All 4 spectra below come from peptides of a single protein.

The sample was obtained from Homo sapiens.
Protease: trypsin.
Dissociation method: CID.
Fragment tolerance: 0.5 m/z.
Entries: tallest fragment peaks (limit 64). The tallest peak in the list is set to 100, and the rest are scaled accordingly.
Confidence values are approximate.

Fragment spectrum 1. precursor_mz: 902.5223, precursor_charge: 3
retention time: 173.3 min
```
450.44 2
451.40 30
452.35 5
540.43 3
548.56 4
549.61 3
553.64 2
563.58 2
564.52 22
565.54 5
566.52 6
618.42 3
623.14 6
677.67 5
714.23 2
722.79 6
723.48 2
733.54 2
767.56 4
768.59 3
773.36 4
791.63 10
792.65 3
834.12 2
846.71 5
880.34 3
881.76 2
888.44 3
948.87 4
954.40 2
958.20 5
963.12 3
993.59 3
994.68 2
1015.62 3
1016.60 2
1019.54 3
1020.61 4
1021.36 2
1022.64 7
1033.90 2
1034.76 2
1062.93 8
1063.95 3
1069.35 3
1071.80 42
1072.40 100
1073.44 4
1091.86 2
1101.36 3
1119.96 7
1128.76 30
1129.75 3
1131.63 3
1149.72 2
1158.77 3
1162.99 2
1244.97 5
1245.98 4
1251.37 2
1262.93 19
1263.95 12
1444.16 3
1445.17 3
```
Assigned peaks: 451.40 -> y1; 564.52 -> y2; 677.67 -> y3; 791.63 -> y4; 1033.90 -> y6; 1444.16 -> y10; 722.79 -> y10^2; 618.42 -> b3; 733.54 -> b4; 846.71 -> b5; 1149.72 -> b8; 1262.93 -> b9; 958.20 -> b15^2; 1071.80 -> b17^2; 452.35 -> y1 isotope; 565.54 -> y2 isotope; 792.65 -> y4 isotope; 1263.95 -> b9 isotope; 1445.17 -> y10 isotope
Best match: [TMTpro]-DVVDLSESLPLAEELNLLK[TMTpro]
P(correct): 0.99

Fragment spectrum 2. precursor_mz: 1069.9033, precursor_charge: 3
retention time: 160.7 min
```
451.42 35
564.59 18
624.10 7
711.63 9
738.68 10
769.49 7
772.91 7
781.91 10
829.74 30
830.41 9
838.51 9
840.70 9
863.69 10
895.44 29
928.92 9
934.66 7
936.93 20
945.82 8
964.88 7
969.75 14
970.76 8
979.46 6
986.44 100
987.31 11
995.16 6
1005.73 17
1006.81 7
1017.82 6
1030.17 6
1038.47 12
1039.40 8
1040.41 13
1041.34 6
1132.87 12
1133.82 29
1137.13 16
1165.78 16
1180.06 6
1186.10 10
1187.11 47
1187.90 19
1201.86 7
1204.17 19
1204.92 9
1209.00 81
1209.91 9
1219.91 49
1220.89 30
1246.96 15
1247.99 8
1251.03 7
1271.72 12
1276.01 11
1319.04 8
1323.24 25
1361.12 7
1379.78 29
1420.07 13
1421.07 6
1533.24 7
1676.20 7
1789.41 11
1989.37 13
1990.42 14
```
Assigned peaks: 451.42 -> y1; 564.59 -> y2; 711.63 -> y3; 840.70 -> y4; 969.75 -> y5; 1132.87 -> y6; 1219.91 -> y7; 1319.04 -> y8; 1420.07 -> y9; 1533.24 -> y10; 1038.47 -> y15^2; 863.69 -> b5; 934.66 -> b6; 1005.73 -> b7; 1133.82 -> b8; 1246.96 -> b9; 624.10 -> b9^2; 1361.12 -> b10; 738.68 -> b11^2; 781.91 -> b12^2; 1676.20 -> b13; 838.51 -> b13^2; 895.44 -> b14^2; 945.82 -> b15^2; 1989.37 -> b16; 995.16 -> b16^2; 1201.86 -> y7-H2O; 829.74 -> b13-H2O^2; 936.93 -> b15-H2O^2; 986.44 -> b16-H2O^2; 970.76 -> y5 isotope; 1006.81 -> b7 isotope; 1220.89 -> y7 isotope; 1247.99 -> b9 isotope; 1421.07 -> y9 isotope; 1990.42 -> b16 isotope
Best match: [TMTpro]-DNVTEAAQLNDSIITVSYEEFLK[TMTpro]
P(correct): 0.99

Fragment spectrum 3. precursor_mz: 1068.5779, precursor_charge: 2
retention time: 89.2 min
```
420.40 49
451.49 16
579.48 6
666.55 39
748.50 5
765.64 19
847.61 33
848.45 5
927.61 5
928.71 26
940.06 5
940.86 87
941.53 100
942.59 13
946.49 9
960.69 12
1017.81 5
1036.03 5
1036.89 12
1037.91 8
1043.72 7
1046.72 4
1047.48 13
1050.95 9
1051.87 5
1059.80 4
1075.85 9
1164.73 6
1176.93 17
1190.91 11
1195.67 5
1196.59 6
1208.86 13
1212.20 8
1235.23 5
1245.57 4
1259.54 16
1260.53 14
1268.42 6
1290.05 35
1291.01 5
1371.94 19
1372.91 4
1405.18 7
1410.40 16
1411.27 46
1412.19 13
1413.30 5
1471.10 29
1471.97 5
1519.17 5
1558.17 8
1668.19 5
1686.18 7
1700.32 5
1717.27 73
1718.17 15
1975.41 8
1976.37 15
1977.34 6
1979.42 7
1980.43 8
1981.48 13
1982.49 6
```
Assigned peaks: 451.49 -> y1; 579.48 -> y2; 666.55 -> y3; 765.64 -> y4; 928.71 -> y5; 1075.85 -> y6; 1176.93 -> y7; 1290.05 -> y8; 1717.27 -> y12; 420.40 -> b1; 847.61 -> b5; 960.69 -> b6; 1208.86 -> b8; 1371.94 -> b9; 1471.10 -> b10; 1686.18 -> b12; 1043.72 -> b7-H2O; 1190.91 -> b8-H2O; 1059.80 -> p-H2O^2; 848.45 -> b5 isotope; 1291.01 -> y8 isotope; 1372.91 -> b9 isotope; 1471.97 -> b10 isotope; 1718.17 -> y12 isotope
Best match: [TMTpro]-DPTNDLTFYVSQK[TMTpro]
P(correct): 0.99

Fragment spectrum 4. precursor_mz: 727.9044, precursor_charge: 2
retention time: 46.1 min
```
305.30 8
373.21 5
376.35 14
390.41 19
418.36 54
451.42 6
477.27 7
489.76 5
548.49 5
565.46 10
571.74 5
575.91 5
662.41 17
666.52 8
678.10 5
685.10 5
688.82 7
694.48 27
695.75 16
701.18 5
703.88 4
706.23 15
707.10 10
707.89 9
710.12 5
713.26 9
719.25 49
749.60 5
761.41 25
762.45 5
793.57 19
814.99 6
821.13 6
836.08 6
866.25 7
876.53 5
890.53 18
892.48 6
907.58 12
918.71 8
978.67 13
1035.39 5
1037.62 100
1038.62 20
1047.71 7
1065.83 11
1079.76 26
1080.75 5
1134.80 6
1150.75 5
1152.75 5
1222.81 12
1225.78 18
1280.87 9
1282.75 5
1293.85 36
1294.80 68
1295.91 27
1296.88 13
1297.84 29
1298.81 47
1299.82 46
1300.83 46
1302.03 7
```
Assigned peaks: 477.27 -> y4; 662.41 -> y6; 761.41 -> y7; 890.53 -> y8; 1037.62 -> y9; 418.36 -> b1; 565.46 -> b2; 694.48 -> b3; 793.57 -> b4; 907.58 -> b5; 978.67 -> b6; 1152.75 -> b8; 1280.87 -> b9; 373.21 -> y3-NH3; 1047.71 -> b7-H2O; 1134.80 -> b8-H2O; 390.41 -> a1; 666.52 -> a3; 719.25 -> p-H2O^2; 762.45 -> y7 isotope; 1038.62 -> y9 isotope
Best match: [TMTpro]-IFEVNASSQR
P(correct): 0.99

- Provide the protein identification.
  ATPase family AAA domain-containing protein 5 (ATAD5, Q96QE3).